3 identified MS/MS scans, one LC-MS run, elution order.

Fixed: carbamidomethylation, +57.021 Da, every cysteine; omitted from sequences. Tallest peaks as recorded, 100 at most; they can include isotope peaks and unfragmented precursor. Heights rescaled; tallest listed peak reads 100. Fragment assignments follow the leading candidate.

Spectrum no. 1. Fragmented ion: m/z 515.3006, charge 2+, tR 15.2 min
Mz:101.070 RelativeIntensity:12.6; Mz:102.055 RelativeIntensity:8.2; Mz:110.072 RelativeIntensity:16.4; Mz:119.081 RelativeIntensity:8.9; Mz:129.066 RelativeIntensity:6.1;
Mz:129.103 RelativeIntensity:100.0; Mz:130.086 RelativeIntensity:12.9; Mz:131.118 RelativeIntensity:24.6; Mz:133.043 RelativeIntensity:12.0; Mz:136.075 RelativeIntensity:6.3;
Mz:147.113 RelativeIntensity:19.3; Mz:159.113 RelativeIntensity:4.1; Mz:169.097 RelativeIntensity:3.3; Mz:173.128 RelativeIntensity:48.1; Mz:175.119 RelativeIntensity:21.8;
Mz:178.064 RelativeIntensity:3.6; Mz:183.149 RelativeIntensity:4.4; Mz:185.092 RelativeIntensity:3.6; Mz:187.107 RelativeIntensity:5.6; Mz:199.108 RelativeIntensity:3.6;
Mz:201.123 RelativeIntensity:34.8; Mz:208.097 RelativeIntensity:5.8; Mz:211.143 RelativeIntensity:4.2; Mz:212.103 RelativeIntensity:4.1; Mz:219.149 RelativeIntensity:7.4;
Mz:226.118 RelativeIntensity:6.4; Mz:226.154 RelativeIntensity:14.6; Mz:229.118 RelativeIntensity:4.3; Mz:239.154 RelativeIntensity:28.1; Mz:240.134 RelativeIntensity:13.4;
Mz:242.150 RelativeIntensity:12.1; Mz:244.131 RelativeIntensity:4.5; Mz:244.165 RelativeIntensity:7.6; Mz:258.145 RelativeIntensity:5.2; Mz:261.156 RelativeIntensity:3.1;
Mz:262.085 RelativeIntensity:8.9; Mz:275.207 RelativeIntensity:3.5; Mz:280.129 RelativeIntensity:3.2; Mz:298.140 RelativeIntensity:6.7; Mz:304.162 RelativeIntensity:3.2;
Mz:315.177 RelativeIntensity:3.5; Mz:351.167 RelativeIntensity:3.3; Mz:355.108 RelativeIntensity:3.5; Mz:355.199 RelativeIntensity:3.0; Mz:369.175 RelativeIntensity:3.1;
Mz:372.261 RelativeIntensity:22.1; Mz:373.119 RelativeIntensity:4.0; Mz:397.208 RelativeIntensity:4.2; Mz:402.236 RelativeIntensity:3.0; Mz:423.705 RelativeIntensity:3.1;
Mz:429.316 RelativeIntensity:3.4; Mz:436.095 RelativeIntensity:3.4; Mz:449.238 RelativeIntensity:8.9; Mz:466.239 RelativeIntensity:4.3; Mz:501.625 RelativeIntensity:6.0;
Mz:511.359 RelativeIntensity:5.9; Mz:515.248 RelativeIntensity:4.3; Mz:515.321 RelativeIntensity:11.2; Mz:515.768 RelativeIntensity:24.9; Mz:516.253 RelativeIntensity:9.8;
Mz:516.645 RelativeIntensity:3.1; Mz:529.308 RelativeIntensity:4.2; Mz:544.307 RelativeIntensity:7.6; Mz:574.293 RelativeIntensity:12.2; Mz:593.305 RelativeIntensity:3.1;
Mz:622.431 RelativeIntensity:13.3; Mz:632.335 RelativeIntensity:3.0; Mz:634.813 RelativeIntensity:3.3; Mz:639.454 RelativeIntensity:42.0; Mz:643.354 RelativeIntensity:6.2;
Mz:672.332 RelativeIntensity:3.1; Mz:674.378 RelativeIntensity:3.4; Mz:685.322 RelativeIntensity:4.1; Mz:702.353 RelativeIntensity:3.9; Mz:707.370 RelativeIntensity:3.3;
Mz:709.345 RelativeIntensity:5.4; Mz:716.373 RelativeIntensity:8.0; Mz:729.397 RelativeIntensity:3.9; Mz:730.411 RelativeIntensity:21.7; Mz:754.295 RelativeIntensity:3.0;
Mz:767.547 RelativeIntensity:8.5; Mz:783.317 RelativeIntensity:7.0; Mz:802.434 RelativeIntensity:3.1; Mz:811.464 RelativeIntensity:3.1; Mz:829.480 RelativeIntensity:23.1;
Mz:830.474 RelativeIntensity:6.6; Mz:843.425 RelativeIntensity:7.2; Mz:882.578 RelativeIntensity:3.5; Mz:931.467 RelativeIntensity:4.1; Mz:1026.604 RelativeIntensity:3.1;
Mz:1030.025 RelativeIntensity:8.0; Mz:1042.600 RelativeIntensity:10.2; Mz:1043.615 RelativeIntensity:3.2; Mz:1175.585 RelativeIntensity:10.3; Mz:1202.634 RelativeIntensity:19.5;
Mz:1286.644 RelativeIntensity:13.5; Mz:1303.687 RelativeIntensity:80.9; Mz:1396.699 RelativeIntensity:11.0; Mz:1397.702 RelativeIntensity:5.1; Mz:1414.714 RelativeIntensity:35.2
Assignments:
  129.103 y1-H2O
  130.086 y1-NH3
  147.113 y1
  173.128 a2
  201.123 b2
  275.207 y2
  372.261 y3
  544.307 y5
  730.411 y7
  811.464 y8-H2O
  829.480 y8
Shortlist:
  SIVSVGDPKK: near certain, 99%
Matched intensity: 28%
Measured neutral mass: 1028.587 Da
Stretches of unproven order: S1-I2, S4-V5, G6-D7

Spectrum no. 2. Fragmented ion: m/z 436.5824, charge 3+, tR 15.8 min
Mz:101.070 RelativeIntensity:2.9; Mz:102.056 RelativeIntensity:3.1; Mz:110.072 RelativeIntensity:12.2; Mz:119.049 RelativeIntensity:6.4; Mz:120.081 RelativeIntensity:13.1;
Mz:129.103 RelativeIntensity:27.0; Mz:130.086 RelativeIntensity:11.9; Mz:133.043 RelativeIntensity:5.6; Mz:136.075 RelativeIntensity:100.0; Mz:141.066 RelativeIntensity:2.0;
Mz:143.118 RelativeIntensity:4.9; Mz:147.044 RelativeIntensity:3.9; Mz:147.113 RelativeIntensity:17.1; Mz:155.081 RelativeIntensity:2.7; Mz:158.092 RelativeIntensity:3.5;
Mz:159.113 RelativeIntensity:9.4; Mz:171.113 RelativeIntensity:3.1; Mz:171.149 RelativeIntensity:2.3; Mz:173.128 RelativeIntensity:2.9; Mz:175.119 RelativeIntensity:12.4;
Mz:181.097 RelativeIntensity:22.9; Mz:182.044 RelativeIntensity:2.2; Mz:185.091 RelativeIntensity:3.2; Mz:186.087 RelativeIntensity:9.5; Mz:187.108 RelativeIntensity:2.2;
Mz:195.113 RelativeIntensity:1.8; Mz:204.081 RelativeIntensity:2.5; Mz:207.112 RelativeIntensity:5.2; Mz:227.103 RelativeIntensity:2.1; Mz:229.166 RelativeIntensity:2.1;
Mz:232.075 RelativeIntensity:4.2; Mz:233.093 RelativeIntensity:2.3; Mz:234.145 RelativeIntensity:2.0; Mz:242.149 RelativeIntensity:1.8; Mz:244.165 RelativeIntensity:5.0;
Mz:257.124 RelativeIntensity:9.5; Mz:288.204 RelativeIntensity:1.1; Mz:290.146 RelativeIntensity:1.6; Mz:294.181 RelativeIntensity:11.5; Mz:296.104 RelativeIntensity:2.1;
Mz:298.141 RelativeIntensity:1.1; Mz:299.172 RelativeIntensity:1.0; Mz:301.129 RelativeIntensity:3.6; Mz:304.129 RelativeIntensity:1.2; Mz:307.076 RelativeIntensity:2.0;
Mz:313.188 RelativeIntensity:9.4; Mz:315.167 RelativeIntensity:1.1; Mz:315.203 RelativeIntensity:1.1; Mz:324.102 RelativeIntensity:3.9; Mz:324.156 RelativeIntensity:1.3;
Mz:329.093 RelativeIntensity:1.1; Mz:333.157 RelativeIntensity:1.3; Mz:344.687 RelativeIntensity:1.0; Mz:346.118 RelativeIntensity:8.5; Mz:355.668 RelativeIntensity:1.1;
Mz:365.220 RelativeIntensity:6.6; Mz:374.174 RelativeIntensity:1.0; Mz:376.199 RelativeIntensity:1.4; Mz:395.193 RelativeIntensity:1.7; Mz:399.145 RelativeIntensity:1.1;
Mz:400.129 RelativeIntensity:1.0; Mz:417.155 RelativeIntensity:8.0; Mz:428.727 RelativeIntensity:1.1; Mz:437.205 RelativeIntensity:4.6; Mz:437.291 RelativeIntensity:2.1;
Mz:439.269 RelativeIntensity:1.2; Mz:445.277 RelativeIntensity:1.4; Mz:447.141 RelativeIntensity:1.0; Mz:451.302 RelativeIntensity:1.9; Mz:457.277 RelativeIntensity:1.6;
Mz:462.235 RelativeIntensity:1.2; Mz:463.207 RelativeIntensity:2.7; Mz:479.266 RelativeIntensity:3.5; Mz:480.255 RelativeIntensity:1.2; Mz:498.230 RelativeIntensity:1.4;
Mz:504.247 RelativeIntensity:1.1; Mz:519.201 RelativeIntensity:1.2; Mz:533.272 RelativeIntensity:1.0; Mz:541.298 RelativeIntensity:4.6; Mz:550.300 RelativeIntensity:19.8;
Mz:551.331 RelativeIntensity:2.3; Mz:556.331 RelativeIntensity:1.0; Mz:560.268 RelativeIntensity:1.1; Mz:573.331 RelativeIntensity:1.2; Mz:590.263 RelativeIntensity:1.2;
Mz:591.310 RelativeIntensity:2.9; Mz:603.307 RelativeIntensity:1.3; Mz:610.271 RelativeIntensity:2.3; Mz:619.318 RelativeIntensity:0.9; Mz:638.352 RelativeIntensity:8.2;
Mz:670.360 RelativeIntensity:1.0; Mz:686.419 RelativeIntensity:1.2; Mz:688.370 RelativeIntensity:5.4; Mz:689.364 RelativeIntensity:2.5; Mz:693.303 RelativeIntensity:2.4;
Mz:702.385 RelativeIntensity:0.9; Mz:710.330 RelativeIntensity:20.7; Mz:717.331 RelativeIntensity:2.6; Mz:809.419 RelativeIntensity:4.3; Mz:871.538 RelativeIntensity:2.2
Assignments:
  101.070 immonium Q
  102.056 immonium E
  129.103 y1-H2O
  130.086 y1-NH3
  147.113 y1
  244.165 y2
  315.203 y3
  439.269 b4-H2O
  457.277 b4
  541.298 y5
  638.352 y6
Shortlist:
  KLQSVNPPEAPK: very likely, 90%
Matched intensity: 16%
Measured neutral mass: 1306.725 Da
Stretches of unproven order: K1-S4, V5-N6, P8-E9

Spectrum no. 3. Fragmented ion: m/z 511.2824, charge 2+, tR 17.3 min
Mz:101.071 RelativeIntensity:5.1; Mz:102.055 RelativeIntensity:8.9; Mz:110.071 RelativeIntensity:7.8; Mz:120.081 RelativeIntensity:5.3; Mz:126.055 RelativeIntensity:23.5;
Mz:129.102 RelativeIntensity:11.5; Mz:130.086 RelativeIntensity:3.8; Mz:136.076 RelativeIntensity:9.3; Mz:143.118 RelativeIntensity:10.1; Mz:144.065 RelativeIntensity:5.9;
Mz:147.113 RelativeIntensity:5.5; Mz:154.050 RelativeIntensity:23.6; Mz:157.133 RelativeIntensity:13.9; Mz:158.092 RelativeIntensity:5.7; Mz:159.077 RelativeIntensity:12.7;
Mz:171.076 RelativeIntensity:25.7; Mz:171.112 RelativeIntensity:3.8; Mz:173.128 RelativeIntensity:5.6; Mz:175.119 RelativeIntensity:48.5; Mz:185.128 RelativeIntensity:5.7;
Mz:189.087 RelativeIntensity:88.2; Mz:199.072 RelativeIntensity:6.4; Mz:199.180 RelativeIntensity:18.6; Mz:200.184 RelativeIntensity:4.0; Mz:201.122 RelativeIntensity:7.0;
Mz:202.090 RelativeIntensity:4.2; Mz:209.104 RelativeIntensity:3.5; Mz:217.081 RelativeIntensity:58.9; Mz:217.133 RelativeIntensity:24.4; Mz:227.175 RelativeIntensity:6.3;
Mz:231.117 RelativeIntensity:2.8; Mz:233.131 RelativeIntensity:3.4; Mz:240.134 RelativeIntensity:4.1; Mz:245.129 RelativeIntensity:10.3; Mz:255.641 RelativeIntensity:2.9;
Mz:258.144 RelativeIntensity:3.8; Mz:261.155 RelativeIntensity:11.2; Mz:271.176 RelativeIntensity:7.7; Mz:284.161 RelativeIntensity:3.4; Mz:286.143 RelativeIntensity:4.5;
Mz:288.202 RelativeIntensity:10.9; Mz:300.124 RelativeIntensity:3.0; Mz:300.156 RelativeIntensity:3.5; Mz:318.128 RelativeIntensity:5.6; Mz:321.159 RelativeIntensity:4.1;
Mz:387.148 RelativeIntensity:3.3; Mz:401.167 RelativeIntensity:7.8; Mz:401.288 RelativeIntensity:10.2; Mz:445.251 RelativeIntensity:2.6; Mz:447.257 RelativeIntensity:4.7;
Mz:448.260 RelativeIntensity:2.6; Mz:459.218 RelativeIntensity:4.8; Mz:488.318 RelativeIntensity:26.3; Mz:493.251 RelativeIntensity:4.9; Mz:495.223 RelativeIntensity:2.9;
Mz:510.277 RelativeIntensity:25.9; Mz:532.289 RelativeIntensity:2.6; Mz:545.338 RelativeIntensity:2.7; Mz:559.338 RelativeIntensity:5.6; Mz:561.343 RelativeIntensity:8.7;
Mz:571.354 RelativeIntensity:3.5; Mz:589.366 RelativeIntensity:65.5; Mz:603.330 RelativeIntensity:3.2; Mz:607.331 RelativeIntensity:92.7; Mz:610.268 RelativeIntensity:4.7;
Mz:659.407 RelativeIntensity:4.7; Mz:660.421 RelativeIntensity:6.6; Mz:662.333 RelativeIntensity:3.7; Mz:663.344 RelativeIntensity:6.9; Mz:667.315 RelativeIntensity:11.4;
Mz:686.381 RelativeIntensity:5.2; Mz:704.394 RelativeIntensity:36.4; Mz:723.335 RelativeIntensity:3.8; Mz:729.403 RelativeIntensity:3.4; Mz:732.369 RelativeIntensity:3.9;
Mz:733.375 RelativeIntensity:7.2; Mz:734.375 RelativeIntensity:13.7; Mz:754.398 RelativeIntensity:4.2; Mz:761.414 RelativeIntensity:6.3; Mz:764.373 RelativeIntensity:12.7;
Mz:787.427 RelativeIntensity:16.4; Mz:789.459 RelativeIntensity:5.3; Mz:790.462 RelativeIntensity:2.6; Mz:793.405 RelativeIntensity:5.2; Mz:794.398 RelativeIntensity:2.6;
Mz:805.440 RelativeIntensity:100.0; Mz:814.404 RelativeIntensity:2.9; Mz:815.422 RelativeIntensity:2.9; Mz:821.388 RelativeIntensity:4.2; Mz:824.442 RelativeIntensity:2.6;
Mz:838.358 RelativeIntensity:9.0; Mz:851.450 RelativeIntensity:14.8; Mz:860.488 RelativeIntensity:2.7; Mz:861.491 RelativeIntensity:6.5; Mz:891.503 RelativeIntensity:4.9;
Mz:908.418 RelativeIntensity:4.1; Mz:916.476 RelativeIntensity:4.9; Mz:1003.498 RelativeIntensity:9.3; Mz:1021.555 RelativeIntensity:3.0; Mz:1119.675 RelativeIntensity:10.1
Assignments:
  110.071 immonium H
  120.081 immonium F
  143.118 a2
  158.092 y1-NH3
  171.112 b2
  175.119 y1
  255.641 y4++
  493.251 y4-NH3
  607.331 y5
  754.398 y6
  851.450 y7
  1021.555 parent
Shortlist:
  AVPFPPTHR: very likely, 95%
Matched intensity: 17%
Measured neutral mass: 1020.550 Da
Stretches of unproven order: A1-V2, P6-H8
Looks chimeric with: SETDTSLIR (2+), giving b2 217.081, y2 288.202, b3 318.128, y3 401.288, y4 488.318, y5 589.366, y6 704.394, y7 805.440

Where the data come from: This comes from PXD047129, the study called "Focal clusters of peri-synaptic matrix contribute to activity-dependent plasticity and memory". Organism of origin: Mus musculus. The study asks whether activity-dependent remodelling of peri-synaptic extracellular matrix carrying CS56 chondroitin sulfate glycoepitopes contributes to synaptic plasticity and memory in mice. CS56 co-immunoprecipitation from synaptosomal and light membrane fractions was analysed by in-gel digestion and LC-MS/MS to identify CS56-carrying or CS56-binding synaptic proteins. The peptides come from proteins digested with trypsin. The mass spectrometer used for acquisition was Q Exactive HF.